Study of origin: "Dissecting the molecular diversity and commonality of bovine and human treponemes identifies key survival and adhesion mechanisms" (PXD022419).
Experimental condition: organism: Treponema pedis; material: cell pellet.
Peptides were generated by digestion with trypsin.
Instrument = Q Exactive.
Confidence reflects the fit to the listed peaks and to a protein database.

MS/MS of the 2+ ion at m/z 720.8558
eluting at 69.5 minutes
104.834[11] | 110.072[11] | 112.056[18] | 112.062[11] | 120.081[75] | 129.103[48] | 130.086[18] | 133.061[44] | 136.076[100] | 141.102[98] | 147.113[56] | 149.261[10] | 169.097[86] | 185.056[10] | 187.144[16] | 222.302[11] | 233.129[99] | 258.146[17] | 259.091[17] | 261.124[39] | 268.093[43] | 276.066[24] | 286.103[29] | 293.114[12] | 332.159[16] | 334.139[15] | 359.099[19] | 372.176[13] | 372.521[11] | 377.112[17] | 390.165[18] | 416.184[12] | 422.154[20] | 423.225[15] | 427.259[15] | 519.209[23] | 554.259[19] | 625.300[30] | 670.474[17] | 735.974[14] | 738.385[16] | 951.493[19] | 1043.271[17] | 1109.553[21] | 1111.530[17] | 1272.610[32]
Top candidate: APYEEIIAMFEK - 99%
Mods: none
Matched intensity: 69%
Bond coverage: 7 of 11
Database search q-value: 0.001
Protein match: GntR family transcriptional regulator (TPE_1039, S5ZTR7)
Residues the ladder does not order: A1-P2, E4-I6, F10-E11
Peak annotations: 120.081 Imm-F | 129.103 y1-18 | 130.086 y1-17 | 136.076 Imm-Y | 141.102 a2 | 147.113 y1 | 169.097 b2 | 233.129 internal-PY-28 | 258.146 y2-18 | 259.091 internal-EE | 261.124 internal-PY | 293.114 internal-YE | 332.159 b3 | 372.176 internal-EEI | 390.165 internal-PYE | 422.154 internal-YEE | 423.225 y3 | 519.209 internal-PYEE | 554.259 y4 | 625.300 y5 | 738.385 y6 | 1109.553 y9 | 1272.610 y10